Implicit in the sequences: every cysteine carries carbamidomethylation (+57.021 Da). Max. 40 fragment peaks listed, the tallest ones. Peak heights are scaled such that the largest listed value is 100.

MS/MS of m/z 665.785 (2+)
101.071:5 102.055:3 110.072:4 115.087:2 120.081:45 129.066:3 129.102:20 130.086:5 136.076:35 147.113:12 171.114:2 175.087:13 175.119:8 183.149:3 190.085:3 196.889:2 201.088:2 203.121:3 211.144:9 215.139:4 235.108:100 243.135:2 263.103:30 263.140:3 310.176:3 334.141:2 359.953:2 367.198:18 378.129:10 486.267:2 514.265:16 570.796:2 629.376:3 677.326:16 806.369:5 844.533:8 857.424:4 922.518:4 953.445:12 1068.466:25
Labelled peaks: 147.113 is y(1); 310.176 is y(2); 367.198 is y(3); 514.265 is y(4); 677.326 is y(5); 806.369 is y(6); 953.445 is y(7); 1068.466 is y(8); 263.103 is b(2); 378.129 is b(3); 129.102 is y(1)-18; 130.086 is y(1)-17; 235.108 is a(2); 102.055 is imm. E; 120.081 is imm. F; 136.076 is imm. Y
Proposed sequence: DFDFEYFGYK - confident
Bonds covered: 8 of 9
From protein: Ribonucleoside-diphosphate reductase large subunit (RNR1, O15909)
Location: 145-154
Measured neutral mass: 1329.555 Da
Order not fixed by the main ion series: D1-F2

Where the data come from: In terms of species, the sample is from Trypanosoma brucei. Sample details: material: cells; time: bloodstream form. The peptides come from proteins digested with trypsin. The instrument used was Q Exactive. Fragments with a clear isotope pattern were recalculated as singly charged ions.